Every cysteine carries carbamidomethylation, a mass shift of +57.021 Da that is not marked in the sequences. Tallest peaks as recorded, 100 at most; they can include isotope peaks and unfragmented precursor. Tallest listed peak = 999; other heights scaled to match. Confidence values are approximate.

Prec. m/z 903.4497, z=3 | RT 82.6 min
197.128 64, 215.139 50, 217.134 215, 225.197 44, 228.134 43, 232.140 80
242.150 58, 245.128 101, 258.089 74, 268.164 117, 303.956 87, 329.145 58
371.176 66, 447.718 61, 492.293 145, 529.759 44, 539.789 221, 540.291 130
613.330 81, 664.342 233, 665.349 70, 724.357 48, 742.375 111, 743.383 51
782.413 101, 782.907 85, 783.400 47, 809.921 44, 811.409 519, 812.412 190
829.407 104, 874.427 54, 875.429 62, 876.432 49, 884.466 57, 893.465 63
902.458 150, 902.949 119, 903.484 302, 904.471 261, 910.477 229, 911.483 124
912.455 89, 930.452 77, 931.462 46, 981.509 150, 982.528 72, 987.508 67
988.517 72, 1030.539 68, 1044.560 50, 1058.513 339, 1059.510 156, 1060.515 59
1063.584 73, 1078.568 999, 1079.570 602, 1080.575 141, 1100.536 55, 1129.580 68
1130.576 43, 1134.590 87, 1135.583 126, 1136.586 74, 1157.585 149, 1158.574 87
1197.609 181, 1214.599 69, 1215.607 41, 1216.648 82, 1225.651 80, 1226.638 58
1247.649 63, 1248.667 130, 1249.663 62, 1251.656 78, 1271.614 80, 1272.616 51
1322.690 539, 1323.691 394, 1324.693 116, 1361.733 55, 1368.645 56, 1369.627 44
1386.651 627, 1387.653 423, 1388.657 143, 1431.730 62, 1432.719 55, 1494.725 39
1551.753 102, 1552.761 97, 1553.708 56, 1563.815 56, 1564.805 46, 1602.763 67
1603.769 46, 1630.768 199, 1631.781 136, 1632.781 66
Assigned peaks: {"217.134": "int PF-CO", "228.134": "int QV", "232.140": "y2", "245.128": "int PF", "268.164": "int PAV", "329.145": "int VGGD", "492.293": "y4", "529.759": "b9 2+", "539.789": "y10 2+", "540.291": "y10 2+ 13C", "613.330": "b5", "664.342": "y6", "665.349": "y6 13C", "724.357": "b6-H2O", "742.375": "b6", "743.383": "b6 13C", "811.409": "y7", "812.412": "y7 13C", "829.407": "b7", "902.458": "a8", "910.477": "y8", "911.483": "y8 13C", "930.452": "b8", "931.462": "b8 13C", "981.509": "y9", "1058.513": "b9", "1059.510": "b9 13C", "1060.515": "b9 13C2", "1078.568": "y10", "1079.570": "y10 13C", "1080.575": "y10 13C2", "1129.580": "a10", "1130.576": "a10 13C", "1157.585": "b10", "1214.599": "b11", "1215.607": "b11 13C", "1271.614": "b12", "1272.616": "b12 13C", "1322.690": "y12", "1323.691": "y12 13C", "1324.693": "y12 13C2", "1368.645": "b13-H2O", "1369.627": "b13-NH3", "1386.651": "b13", "1387.653": "b13 13C", "1388.657": "b13 13C2", "1494.725": "y14", "1551.753": "y15", "1552.761": "y15 13C", "1630.768": "b15", "1631.781": "b15 13C", "1632.781": "b15 13C2"}
Assignment: EVRVEESTQVGGDPFPAVFGDFLGR (confidence 99%)
PTMs: none; Cleavages seen: 16 of 24; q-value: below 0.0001; From protein: Filamin-C (Flnc, Q8VHX6); Location: 2205-2229; Organism: Mus musculus; Precursor neutral mass: 2707.327 Da

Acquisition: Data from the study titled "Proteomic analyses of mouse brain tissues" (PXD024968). Derived from Mus musculus. Cleavage enzyme: trypsin. The mass spectrometer used was Q Exactive HF, with HCD as the fragmentation method.